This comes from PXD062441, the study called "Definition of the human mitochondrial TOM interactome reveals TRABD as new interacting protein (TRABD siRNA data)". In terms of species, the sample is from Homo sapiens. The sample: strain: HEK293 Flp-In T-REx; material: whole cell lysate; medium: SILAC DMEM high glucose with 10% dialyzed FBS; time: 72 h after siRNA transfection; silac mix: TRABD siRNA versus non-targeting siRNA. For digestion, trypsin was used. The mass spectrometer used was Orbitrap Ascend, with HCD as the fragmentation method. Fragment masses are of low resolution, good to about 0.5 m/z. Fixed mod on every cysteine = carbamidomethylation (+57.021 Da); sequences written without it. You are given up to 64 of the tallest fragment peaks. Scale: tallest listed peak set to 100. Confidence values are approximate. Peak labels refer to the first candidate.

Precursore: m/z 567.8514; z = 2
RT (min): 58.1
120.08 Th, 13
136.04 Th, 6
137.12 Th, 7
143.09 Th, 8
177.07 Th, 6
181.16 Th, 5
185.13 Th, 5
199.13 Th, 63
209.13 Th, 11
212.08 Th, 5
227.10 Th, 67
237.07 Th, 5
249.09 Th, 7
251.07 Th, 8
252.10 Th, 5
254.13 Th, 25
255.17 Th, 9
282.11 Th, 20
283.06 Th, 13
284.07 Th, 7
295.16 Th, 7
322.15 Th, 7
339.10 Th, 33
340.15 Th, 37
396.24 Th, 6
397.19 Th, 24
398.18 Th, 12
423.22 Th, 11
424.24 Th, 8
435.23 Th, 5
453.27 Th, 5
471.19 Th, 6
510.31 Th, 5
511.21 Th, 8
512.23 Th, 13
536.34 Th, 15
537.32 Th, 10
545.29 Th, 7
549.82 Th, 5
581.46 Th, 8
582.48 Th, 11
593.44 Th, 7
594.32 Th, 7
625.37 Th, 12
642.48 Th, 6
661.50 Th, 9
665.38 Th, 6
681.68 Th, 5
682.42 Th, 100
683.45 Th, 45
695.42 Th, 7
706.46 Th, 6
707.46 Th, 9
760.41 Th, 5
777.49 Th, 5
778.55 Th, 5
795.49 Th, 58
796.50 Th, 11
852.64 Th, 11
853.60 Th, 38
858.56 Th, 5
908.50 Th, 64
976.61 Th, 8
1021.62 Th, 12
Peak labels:
682.42  y(7)+
227.10  b(2)+
908.50  y(9)+
199.13  a(2)+
795.49  y(8)+
683.45  y(7)+ iso1
340.15  b(3)+
397.19  y(4)+
512.23  y(5)+
625.37  y(6)+
1021.62  y(10)+
852.64  b(8)+
796.50  y(8)+ iso1
209.13  b(2)-H2O+
322.15  b(3)-H2O+
137.12  y(1)-H2O+
665.38  y(7)-NH3+
212.08  y(2)+
510.31  b(5)+
777.49  y(8)-H2O+
453.27  b(4)+
435.23  b(4)-H2O+
Proposed sequence: ILLLGLDNAGK[Label:13C(6)15N(2)]
ID confidence: confident, 98%
PTMs: a heavy SILAC label on K11
Elemental formula: C45[13C]6H91N11[15N]2O15
Precursor mass error: -1.5 ppm
Intensity explained: 59%
Backbone bonds with an ion: 9 of 10
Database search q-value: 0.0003